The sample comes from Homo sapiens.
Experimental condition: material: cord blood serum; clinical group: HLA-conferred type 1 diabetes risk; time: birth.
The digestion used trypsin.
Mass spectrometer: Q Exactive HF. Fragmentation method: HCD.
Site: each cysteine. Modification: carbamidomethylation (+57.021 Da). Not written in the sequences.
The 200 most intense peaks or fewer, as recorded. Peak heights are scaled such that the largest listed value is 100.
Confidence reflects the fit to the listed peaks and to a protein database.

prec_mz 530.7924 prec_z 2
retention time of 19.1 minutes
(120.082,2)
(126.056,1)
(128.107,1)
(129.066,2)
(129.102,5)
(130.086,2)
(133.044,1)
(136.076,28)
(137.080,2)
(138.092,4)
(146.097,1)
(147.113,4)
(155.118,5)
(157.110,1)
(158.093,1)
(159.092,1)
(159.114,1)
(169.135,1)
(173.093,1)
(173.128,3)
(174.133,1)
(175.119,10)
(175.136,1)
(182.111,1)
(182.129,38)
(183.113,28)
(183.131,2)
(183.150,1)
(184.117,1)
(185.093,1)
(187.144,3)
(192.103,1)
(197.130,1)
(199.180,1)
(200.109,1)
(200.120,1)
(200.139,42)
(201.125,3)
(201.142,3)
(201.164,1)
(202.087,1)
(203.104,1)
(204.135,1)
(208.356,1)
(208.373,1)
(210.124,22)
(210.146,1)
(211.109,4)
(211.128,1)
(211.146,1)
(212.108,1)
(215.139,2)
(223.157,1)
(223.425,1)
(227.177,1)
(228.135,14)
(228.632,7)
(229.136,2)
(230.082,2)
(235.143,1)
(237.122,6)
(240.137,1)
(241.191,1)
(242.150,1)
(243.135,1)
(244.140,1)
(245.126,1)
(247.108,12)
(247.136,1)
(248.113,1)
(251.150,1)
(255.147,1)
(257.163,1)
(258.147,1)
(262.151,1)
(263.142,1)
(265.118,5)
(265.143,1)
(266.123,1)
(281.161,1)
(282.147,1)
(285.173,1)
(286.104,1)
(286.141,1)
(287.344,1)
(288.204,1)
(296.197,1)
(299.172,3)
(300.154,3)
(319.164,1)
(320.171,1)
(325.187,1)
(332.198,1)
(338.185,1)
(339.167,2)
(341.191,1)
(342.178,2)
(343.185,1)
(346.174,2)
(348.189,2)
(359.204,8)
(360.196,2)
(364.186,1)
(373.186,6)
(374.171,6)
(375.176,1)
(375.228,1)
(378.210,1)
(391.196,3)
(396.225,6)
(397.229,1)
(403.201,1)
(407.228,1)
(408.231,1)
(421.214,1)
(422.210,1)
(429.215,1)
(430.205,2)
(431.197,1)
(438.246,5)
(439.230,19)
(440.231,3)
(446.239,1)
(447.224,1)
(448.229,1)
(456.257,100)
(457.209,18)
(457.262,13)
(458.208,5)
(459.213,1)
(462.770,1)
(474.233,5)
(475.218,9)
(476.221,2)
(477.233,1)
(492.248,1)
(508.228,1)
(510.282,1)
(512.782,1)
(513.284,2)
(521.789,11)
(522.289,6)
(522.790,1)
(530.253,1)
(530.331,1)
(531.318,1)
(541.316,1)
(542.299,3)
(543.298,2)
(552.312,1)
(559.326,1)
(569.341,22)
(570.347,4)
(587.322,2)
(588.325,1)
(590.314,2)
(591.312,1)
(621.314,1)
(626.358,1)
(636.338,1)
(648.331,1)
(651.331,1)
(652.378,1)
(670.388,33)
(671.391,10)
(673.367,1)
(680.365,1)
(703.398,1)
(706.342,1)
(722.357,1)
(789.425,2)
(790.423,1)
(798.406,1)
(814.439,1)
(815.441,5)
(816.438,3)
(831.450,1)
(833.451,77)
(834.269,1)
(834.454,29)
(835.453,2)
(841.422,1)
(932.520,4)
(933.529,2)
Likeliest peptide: QVYTLPPSR
Assignment confidence: very high
Modified residues: none
Chemical formula: C48H77N13O14
Theoretical neutral mass: 1059.5713 Da
Mass error: -1.0 ppm
Observed mass: 1059.570 Da
Cleavage: one end was not made by the enzyme
Ion assignments:
175.12,y1
262.15,y2
359.20,y3
456.26,y4
228.63,y4++
569.34,y5
285.17,y5++
670.39,y6
833.45,y7
932.52,y8
228.14,b2
391.20,b3
492.25,b4
157.11,y1-H2O
158.09,y1-NH3
244.14,y2-H2O
245.13,y2-NH3
341.19,y3-H2O
342.18,y3-NH3
438.25,y4-H2O
439.23,y4-NH3
552.31,y5-NH3
652.38,y6-H2O
815.44,y7-H2O
210.12,b2-H2O
211.11,b2-NH3
373.19,b3-H2O
374.17,b3-NH3
474.23,b4-H2O
475.22,b4-NH3
587.32,b5-H2O
200.14,a2
521.79,prec-H2O++
183.15,internal-LP-CO
185.09,internal-PS
187.14,internal-TL-CO
197.13,internal-TL-H2O
211.15,internal-LP
215.14,internal-TL
237.12,internal-YT-CO
247.11,internal-YT-H2O
265.12,internal-YT
282.15,internal-PPS
346.17,internal-VYT-H2O
364.19,internal-VYT
136.08,Imm-Y
137.08,Imm-Y isotope
201.14,a2 isotope
211.13,b2-H2O isotope
229.14,y4++ isotope
248.11,internal-YT-H2O isotope
266.12,internal-YT isotope
343.19,y3-NH3 isotope
375.18,b3-NH3 isotope
440.23,y4-NH3 isotope
457.26,y4 isotope
476.22,b4-NH3 isotope
522.29,prec-H2O++ isotope
522.79,prec-H2O++ 2nd isotope
570.35,y5 isotope
588.33,b5-H2O isotope
671.39,y6 isotope
816.44,y7-H2O isotope
834.45,y7 isotope
835.45,y7 2nd isotope
933.53,y8 isotope